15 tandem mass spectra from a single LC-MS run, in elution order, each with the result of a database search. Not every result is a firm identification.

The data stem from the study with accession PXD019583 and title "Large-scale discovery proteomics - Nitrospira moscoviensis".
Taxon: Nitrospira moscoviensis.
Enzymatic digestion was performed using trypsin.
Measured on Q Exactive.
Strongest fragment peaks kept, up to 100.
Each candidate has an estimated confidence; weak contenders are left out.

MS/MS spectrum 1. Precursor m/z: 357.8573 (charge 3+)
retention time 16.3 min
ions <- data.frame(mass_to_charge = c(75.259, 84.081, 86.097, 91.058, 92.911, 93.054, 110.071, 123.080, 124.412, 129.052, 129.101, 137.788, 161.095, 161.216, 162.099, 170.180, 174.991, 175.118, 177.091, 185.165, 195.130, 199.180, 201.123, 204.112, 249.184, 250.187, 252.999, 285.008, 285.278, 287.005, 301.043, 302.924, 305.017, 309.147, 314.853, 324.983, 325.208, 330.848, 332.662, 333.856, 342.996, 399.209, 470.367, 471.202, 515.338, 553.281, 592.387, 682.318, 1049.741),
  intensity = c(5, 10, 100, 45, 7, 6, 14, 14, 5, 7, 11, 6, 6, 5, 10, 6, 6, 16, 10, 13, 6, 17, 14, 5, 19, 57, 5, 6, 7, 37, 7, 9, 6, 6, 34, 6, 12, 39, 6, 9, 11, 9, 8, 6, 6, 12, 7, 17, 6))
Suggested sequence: no peptide assigned
Measured neutral mass: 1070.550 Da

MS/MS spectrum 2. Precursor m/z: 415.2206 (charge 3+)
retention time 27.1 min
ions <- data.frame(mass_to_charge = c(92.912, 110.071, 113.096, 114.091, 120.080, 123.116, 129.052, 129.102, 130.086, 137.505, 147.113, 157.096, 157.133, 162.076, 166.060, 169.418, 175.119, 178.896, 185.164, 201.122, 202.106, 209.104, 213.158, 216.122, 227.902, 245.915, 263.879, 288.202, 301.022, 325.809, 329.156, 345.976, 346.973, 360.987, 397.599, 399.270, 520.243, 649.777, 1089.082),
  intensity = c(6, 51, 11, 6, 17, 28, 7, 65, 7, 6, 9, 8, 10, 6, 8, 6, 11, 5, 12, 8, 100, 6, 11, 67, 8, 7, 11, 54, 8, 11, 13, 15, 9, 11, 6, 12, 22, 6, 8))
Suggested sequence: ILVVDDDADIR (tentative, 45%); alternatively GVVLFAHGSGSGR (doubtful, 15%)
The evidence is split between these peptides.
Measured neutral mass: 1242.640 Da
Fragment annotation (first sequence): 175.119 [y1]; 288.202 [y2]

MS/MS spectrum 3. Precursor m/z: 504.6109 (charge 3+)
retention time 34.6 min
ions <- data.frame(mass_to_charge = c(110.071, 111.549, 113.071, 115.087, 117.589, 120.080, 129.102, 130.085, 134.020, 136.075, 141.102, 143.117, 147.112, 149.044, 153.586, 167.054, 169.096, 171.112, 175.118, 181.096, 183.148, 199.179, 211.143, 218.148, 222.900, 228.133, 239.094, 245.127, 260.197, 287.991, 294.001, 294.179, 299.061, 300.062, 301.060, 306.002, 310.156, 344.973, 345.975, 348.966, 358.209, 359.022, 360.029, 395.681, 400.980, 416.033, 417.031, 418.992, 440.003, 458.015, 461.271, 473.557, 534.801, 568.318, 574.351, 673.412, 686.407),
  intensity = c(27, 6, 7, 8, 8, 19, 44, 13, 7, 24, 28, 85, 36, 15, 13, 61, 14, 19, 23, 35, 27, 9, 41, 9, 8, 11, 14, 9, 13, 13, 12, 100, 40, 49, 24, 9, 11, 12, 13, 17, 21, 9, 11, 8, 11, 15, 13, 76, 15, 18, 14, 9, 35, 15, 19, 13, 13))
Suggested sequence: none found
Measured neutral mass: 1510.811 Da

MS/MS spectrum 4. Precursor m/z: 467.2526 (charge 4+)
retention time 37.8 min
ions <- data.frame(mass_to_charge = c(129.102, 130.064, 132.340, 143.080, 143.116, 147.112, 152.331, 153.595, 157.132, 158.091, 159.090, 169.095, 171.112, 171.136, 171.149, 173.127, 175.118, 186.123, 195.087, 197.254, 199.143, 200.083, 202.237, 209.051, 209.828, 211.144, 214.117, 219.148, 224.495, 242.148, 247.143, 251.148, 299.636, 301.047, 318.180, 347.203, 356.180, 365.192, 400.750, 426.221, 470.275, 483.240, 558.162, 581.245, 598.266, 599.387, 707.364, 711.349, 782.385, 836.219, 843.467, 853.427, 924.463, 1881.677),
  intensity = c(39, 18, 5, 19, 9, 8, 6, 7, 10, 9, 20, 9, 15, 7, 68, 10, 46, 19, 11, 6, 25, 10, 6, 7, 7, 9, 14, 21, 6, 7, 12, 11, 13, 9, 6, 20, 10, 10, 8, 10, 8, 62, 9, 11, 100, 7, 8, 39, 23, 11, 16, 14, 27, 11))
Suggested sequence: unidentified
Measured neutral mass: 1864.981 Da

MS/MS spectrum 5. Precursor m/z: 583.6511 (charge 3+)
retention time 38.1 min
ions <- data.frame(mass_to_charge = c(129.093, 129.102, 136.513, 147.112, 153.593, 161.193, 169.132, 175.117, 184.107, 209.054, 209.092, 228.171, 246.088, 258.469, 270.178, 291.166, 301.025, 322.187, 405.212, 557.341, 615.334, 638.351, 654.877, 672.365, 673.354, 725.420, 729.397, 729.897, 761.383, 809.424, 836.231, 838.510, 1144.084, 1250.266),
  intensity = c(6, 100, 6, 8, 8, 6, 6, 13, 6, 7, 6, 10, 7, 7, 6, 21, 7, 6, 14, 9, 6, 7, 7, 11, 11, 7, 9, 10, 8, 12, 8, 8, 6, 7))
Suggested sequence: VKLDNGHM[+15.9949]ILAHISGK (fairly confident, 90%)
Share of listed intensity explained: 52%; Cleavages seen: 6 of 15; Measured neutral mass: 1747.931 Da; Order taken from the database: V1-K2, L3-M8, L10-H12, S14-G15
Fragment annotation: 129.102 [y1-H2O]; 147.112 [y1]; 228.171 [b2]; 291.166 [y3]; 322.187 [internal-LAH]; 673.354 [b12²⁺]; 725.420 [y7]; 729.397 [y14-CH4SO²⁺]; 729.897 [b13²⁺]; 761.383 [y14²⁺]; 838.510 [y8]

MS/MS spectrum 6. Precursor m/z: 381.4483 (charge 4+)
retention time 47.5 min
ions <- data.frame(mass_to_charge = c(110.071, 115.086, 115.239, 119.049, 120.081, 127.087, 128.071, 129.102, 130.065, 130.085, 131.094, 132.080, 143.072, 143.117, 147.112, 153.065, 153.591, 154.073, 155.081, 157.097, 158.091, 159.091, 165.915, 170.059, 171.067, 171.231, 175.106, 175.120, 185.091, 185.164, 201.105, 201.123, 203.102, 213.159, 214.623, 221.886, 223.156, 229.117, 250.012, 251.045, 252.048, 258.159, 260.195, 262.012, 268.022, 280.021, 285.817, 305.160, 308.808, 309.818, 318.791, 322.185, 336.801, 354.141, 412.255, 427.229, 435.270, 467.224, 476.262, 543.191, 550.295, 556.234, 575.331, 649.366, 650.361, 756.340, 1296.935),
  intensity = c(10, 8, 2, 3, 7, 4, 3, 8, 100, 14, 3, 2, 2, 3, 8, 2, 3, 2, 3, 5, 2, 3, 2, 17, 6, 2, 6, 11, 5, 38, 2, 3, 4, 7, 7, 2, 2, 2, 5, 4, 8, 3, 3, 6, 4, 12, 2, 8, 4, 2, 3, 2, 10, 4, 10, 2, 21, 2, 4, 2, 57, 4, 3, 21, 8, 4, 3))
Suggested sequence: no confident match
Measured neutral mass: 1521.764 Da

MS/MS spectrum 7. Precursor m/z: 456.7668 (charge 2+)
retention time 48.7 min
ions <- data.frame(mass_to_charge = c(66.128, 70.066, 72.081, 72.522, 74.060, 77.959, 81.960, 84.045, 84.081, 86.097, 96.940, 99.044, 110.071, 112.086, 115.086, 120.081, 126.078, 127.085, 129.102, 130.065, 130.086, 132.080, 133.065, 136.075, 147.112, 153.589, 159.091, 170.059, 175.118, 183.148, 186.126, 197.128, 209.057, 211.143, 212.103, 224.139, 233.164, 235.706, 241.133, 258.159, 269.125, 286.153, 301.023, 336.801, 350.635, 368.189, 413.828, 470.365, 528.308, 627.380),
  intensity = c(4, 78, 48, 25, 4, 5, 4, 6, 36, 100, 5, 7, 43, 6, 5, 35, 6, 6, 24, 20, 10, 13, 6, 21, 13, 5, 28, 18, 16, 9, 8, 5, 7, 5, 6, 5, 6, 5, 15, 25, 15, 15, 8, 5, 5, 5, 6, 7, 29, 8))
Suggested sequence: WVVPGNLK (tentative, 40%)
Measured neutral mass: 911.519 Da
Fragment annotation: 70.066 [imm P]; 72.081 [imm V]; 84.081 [imm K-NH3]; 86.097 [imm L/I]; 129.102 [y1-H2O]; 130.086 [y1-NH3]; 147.112 [y1]; 159.091 [imm W]; 197.128 [internal-VP]; 258.159 [a2]; 269.125 [internal-PGN]; 286.153 [b2]; 528.308 [y5]; 627.380 [y6]

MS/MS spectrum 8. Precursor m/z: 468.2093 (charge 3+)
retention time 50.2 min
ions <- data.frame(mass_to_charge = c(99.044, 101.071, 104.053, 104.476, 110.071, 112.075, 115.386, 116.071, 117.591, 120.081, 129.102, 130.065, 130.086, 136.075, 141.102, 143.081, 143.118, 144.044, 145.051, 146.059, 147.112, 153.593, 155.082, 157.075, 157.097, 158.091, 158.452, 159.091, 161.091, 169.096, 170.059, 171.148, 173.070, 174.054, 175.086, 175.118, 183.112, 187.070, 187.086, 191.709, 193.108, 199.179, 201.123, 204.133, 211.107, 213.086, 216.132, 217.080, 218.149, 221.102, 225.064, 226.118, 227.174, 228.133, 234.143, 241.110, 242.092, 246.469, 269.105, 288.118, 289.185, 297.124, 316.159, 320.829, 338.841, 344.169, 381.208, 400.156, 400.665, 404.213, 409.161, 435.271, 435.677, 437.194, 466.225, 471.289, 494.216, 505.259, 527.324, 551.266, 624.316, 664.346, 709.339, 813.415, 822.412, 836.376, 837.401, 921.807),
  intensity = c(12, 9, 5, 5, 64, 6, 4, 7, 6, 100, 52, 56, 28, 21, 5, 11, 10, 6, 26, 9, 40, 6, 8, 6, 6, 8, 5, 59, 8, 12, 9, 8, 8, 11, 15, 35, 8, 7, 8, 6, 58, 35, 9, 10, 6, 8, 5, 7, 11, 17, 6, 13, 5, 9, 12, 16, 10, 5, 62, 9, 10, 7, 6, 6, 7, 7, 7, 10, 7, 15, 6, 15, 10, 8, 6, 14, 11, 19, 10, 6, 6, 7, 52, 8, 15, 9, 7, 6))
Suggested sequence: no reliable match
Measured neutral mass: 1401.606 Da

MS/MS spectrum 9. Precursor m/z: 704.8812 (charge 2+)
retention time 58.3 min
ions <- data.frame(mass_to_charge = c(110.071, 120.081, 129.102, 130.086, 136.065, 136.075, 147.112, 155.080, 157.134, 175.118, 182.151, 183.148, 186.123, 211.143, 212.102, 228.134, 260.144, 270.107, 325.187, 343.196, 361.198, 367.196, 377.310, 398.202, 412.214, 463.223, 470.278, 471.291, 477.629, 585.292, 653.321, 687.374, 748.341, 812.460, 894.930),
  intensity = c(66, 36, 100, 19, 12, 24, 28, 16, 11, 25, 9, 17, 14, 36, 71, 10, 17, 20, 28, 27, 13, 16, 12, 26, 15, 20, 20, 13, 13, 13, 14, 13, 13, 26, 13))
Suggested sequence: none found
Measured neutral mass: 1407.748 Da

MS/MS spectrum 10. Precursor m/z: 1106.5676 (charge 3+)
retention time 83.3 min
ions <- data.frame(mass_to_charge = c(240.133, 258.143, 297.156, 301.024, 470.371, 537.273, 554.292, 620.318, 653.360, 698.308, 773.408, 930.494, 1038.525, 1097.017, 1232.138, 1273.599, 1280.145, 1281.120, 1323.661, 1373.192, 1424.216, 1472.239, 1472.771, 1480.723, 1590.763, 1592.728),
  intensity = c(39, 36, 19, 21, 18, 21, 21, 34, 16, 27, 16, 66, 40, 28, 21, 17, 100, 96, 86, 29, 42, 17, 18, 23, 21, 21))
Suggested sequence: unassigned
Measured neutral mass: 3316.681 Da

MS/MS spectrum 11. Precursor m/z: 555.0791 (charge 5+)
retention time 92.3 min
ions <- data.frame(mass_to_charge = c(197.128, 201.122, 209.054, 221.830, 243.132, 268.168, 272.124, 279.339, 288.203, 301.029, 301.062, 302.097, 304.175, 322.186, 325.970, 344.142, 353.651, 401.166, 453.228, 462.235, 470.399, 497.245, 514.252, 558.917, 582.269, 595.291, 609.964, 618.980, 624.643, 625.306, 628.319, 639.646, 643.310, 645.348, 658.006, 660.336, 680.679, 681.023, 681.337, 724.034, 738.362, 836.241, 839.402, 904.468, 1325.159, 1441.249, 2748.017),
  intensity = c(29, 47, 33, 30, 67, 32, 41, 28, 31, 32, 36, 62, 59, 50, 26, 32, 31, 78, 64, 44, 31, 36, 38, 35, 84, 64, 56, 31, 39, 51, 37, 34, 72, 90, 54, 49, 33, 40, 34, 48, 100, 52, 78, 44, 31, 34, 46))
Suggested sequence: no reliable match
Measured neutral mass: 2770.359 Da

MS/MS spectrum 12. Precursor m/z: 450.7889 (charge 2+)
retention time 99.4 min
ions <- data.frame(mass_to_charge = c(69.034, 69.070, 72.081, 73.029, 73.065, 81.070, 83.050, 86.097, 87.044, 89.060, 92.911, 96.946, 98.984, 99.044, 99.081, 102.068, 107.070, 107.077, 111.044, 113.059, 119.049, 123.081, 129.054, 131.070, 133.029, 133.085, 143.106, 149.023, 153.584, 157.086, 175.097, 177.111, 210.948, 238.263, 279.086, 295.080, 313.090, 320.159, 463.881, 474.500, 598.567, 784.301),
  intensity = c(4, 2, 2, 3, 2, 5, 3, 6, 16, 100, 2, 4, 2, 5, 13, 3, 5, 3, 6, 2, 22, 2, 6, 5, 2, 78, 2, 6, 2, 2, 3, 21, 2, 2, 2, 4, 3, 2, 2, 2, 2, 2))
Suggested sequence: not identified
Measured neutral mass: 899.563 Da

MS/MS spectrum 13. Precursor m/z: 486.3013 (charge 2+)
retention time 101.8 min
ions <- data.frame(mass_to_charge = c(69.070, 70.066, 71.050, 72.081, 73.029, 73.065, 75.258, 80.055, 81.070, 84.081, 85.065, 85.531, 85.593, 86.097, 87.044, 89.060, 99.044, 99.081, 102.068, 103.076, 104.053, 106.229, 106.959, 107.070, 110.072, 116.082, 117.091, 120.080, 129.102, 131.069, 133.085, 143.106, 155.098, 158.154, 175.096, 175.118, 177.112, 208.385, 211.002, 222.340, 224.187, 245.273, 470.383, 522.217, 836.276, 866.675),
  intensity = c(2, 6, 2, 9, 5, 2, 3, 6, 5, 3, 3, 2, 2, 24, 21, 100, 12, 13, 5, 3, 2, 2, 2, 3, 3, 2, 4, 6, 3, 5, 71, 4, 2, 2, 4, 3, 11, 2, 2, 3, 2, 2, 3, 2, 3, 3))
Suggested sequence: unidentified
Measured neutral mass: 970.588 Da

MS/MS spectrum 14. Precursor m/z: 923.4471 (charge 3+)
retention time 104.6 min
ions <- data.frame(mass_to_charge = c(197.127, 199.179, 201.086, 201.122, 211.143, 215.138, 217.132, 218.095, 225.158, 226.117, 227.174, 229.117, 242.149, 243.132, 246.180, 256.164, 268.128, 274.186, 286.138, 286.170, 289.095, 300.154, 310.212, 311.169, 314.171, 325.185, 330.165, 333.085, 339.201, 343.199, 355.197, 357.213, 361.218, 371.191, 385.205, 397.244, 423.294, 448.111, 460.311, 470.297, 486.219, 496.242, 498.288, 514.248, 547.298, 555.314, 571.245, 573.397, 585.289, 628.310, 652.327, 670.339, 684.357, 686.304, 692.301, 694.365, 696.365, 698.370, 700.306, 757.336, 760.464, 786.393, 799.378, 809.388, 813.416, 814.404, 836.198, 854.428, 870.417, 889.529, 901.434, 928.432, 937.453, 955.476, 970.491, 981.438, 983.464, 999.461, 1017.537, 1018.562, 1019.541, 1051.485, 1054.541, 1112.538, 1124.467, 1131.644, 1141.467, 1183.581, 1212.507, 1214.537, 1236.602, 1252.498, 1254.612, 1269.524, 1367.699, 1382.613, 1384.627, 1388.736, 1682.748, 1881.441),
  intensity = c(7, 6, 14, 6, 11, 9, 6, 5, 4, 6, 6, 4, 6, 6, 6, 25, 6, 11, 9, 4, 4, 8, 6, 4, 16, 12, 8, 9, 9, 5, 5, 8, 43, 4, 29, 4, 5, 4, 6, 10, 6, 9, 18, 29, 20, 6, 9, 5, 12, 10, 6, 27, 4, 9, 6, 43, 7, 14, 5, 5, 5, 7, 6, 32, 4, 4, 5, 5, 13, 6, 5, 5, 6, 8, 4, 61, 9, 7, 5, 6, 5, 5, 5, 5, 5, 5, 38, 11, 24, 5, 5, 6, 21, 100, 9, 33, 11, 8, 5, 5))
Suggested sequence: none found
Measured neutral mass: 2767.319 Da

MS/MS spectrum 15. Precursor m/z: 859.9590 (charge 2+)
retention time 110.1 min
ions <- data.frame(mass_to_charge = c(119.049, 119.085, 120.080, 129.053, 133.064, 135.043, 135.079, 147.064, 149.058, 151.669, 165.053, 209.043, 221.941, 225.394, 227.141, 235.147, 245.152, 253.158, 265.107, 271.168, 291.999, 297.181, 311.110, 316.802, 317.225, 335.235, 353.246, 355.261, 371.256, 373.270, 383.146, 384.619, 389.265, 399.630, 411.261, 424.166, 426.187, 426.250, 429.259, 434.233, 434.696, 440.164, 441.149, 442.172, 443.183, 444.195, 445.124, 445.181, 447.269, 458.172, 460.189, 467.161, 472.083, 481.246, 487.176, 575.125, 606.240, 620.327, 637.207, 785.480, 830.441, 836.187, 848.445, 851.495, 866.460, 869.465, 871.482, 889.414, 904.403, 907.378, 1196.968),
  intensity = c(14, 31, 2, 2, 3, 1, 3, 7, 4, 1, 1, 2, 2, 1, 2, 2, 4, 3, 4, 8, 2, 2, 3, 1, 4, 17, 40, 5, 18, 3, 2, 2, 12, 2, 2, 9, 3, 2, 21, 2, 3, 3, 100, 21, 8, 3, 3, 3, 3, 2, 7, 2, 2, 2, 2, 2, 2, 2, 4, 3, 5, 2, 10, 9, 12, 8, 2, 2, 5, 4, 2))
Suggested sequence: no reliable match
Measured neutral mass: 1717.903 Da